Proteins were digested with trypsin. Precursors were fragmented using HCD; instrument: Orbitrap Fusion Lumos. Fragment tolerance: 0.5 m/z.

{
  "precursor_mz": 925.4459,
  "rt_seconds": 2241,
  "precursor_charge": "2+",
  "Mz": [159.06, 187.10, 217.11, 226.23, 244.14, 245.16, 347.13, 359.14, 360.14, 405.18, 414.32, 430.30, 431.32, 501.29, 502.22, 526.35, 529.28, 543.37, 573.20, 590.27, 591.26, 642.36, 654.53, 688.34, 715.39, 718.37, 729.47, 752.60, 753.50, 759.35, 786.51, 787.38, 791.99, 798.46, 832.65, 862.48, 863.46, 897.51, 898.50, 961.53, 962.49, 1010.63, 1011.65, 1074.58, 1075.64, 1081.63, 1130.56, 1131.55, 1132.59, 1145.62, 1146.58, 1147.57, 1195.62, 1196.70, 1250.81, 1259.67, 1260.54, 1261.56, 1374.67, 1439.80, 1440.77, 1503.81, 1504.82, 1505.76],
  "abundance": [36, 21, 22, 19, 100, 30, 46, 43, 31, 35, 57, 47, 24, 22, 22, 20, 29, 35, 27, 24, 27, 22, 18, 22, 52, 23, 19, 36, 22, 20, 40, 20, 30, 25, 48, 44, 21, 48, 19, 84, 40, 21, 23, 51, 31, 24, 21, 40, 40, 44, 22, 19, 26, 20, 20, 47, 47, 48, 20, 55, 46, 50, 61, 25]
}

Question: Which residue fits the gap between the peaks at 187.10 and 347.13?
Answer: Difference 160.03, in line with cysteine (C) with carbamidomethylation (residue mass 160.03).

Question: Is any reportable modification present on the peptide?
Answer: Yes, it carries carbamidomethylation on C3 and oxidation on M10.

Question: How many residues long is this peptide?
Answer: Length: 17 residues.

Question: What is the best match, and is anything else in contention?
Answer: SVC(cam)PFNAIVM(ox)GEDGLPK
ID confidence: confident, 99%

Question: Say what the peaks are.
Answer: 244.14 = y2+ | 414.32 = y4+ | 529.28 = y5+ | 715.39 = y7+ | 862.48 = y8+ | 961.53 = y9+ | 1074.58 = y10+ | 1145.62 = y11+ | 1259.67 = y12+ | 1503.81 = y14+ | 752.60 = y14++ | 832.65 = y15++ | 187.10 = b2+ | 347.13 = b3+ | 591.26 = b5+ | 226.23 = y2-H2O+ | 688.34 = b6-NH3+ | 759.35 = b7-NH3+ | 159.06 = a2+ | 573.20 = b5-H2O+ or y11++ | 863.46 = y8+ 13C | 962.49 = y9+ 13C | 1075.64 = y10+ 13C | 1146.58 = y11+ 13C | 1260.54 = y12+ 13C

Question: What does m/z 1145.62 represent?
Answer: The m/z 1145.62 peak is y11+, meaning the last 11 residues (AIVMGEDGLPK), charge 1+.

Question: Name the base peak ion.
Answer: The signal at m/z 244.14 corresponds to y2+, namely the last 2 residues (PK), charge 1+.

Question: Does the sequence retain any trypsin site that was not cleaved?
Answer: The peptide contains none.

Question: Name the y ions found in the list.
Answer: y2, y4, y5, y7, y8, y9, y10, y11, y12, y14 and y15.